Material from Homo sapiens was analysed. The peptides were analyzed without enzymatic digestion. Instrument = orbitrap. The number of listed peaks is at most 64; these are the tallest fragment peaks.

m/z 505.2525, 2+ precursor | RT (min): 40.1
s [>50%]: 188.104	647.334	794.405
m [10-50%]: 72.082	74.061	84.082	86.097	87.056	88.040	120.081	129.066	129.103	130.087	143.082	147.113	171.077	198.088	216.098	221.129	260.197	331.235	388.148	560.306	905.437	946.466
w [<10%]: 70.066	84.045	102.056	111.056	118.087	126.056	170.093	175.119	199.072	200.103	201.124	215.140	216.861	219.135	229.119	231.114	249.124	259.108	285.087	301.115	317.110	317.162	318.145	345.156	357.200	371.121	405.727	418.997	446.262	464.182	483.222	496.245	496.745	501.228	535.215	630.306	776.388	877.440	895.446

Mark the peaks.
[(147.11, "y1"), (260.20, "y2"), (331.24, "y3"), (446.26, "y4"), (560.31, "y5"), (647.33, "y6"), (794.41, "y7"), (895.45, "y8"), (216.10, "b2"), (129.10, "y1-18"), (130.09, "y1-17"), (630.31, "y6-17"), (776.39, "y7-18"), (877.44, "y8-18"), (198.09, "b2-18"), (199.07, "b2-17"), (345.16, "b3-18"), (87.06, "a1"), (188.10, "a2"), (496.25, "precursor-18^2+"), (496.75, "precursor-17^2+"), (221.13, "int TF-28"), (231.11, "int TF-18"), (249.12, "int TF"), (301.12, "int NDA"), (317.11, "int SND"), (388.15, "int SNDA"), (74.06, "imm. T"), (84.08, "imm. K-17"), (86.10, "imm. L/I"), (88.04, "imm. D"), (120.08, "imm. F")]

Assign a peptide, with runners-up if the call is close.
NTFSNDALK
Probability correct: 99%
Competing matches: -

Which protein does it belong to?
Retrotransposon Gag-like protein 8A (RTL8A, Q9BWD3), residues 56 to 64; it is shared, with other genes numbering 1.

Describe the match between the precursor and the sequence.
That is an error of +2.8 ppm, since the calculated m/z is 505.2511.

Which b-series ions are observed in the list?
b2.

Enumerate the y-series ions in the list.
y1, y2, y3, y4, y5, y6, y7 and y8.